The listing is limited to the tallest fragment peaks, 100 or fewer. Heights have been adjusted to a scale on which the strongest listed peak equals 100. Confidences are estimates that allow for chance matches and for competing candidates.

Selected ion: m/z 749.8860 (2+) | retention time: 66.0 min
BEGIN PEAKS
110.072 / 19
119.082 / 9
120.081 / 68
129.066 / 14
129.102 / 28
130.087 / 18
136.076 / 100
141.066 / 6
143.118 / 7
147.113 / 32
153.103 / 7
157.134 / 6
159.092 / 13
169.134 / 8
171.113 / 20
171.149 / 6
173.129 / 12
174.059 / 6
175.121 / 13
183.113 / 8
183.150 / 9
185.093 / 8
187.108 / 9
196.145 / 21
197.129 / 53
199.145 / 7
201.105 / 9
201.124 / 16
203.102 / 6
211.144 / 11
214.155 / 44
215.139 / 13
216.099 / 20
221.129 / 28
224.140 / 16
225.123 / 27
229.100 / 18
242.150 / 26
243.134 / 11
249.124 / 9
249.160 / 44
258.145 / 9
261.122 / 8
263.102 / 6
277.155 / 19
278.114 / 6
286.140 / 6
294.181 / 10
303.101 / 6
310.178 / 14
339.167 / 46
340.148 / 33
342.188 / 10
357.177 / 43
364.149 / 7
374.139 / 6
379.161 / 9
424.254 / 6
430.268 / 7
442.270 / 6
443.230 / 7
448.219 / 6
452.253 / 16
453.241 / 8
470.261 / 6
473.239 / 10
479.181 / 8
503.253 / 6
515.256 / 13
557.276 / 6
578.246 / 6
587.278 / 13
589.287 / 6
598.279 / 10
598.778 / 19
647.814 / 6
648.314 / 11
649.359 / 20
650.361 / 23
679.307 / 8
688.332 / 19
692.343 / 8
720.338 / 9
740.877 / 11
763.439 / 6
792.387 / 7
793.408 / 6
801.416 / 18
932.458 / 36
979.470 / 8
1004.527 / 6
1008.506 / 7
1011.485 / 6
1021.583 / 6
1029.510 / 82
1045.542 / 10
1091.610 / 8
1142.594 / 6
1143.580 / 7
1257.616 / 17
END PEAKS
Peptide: QLDLPMLTNYYK - 0.99
PTMs: none
Formula: C69H107N15O20S
Monoisotopic mass: 1497.7538 Da
Precursor mass error: +2.5 ppm
Order not fixed by the main ion series: Q1-L2
Ion assignments: 147.113 -> y1, 310.178 -> y2, 473.239 -> y3, 587.278 -> y4, 688.332 -> y5, 801.416 -> y6, 932.458 -> y7, 1029.510 -> y8, 515.256 -> y8 2+, 1142.594 -> y9, 1257.616 -> y10, 242.150 -> b2, 357.177 -> b3, 470.261 -> b4, 129.102 -> y1-H2O, 130.087 -> y1-NH3, 224.140 -> b2-H2O, 225.123 -> b2-NH3, 339.167 -> b3-H2O, 340.148 -> b3-NH3, 452.253 -> b4-H2O, 214.155 -> a2, 740.877 -> precursor-H2O 2+, 183.150 -> int LP-CO, 197.129 -> int LT-H2O, 201.105 -> int PM-CO, 211.144 -> int LP, 215.139 -> int LT, 216.099 -> int TN, 229.100 -> int PM, 278.114 -> int NY, 342.188 -> int LPM, 379.161 -> int TNY, 443.230 -> int PMLT, 557.276 -> int PMLTN, 720.338 -> int PMLTNY, 136.076 -> immonium Y

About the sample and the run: The runs appear to be proteomic (1 µg total) injections of what may be sand samples, possibly extracted with acetic acid. They fall into two groups (e1 and e2) with three runs each. Protein digestion was performed with trypsin. MS/MS fragmentation: HCD.